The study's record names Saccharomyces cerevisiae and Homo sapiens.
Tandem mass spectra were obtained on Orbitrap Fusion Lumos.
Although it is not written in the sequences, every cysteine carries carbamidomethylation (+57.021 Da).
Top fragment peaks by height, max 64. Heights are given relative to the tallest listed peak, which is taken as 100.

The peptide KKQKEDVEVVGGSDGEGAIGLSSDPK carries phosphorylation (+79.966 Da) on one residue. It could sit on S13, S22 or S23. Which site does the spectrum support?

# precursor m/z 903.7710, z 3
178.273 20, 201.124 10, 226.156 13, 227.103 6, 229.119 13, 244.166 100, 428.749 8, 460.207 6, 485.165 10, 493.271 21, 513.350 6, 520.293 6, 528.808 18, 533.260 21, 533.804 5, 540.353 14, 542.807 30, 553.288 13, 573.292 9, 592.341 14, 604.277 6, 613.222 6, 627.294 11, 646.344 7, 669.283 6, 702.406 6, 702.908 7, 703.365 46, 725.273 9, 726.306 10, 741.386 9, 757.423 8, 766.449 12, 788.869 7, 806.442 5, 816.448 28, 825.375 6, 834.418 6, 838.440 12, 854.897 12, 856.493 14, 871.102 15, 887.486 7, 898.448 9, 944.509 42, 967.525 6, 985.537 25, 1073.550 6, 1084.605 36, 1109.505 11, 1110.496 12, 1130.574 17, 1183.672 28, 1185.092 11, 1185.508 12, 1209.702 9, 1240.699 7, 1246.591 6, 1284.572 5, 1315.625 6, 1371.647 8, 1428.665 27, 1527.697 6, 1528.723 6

The modified site is S13, giving KKQKEDVEVVGGS[Phospho]DGEGAIGLSSDPK. The ion evidence from y7+ at 703.365, y8+ at 816.448 and y10+ at 944.509 matches a modified S13 and not a modification on S22. With the modification on S13 there is a fit to y7+ at 703.365, y8+ at 816.448 and y10+ at 944.509; with it on S23 there is not.

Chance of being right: 99%
Fragment ions:
201.12  internal-LS
226.16  y2-H2O+
229.12  internal-VE
244.17  y2+
428.75  b7++
493.27  b8++
513.35  b4+
533.26  y5+
533.80  b9-H2O++
542.81  b9++
592.34  b10++
646.34  y6+
703.37  y7+
726.31  y15-H2O++
741.39  b14-H3PO4++
757.42  b6+
816.45  y8+
834.42  b16-H3PO4++
856.49  b7+
887.49  y9+
898.45  b18-H3PO4++
944.51  y10+
967.53  b8-H2O+
985.54  b8+
1073.55  y11+
1084.61  b9+
1130.57  y12+
1183.67  b10+
1240.70  b11+
1371.65  y15-H3PO4+
1428.67  y16-H3PO4+